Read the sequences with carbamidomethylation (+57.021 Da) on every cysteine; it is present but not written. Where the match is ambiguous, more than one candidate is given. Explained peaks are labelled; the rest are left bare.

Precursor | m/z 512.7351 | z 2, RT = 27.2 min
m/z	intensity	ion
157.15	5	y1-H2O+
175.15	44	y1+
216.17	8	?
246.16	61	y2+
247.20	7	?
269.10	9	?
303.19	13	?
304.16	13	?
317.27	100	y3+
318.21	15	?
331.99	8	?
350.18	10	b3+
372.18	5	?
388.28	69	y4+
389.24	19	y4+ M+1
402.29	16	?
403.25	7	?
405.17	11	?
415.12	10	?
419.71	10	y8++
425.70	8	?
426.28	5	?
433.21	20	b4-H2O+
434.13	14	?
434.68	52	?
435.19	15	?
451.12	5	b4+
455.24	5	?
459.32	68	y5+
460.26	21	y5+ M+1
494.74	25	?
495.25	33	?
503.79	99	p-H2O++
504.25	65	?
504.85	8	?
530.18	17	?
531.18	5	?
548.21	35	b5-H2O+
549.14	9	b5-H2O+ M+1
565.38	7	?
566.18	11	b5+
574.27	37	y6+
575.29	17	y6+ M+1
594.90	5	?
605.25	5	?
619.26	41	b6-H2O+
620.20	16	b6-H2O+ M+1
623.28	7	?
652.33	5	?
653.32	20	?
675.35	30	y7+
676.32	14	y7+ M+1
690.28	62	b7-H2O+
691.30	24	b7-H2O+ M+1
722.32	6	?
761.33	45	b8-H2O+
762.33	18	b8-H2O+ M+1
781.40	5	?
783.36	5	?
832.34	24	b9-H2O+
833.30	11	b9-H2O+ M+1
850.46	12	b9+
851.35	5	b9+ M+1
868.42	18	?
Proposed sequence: EGYTDAAAAR (99%)
PTMs: none; Molecular formula: C42H65N13O17; Monoisotopic mass: 1023.4621 Da; Precursor error: -6.3 ppm; Bonds covered: 8 of 9; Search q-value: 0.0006; Protein match: ABM domain-containing protein (AB1Y20_012201, A0AB34IP40); Species: Prymnesium parvum

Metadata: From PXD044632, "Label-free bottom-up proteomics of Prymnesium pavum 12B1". The sample was sourced from Prymnesium parvum. Sample conditions: strain: 12B1; material: lyophilized cell pellet; extract: tryptic peptides (urea/SDS lysate). Protein cleavage by trypsin. Spectra were recorded on Orbitrap Fusion using CID fragmentation. MS2 resolution: low (0.5 m/z tolerance).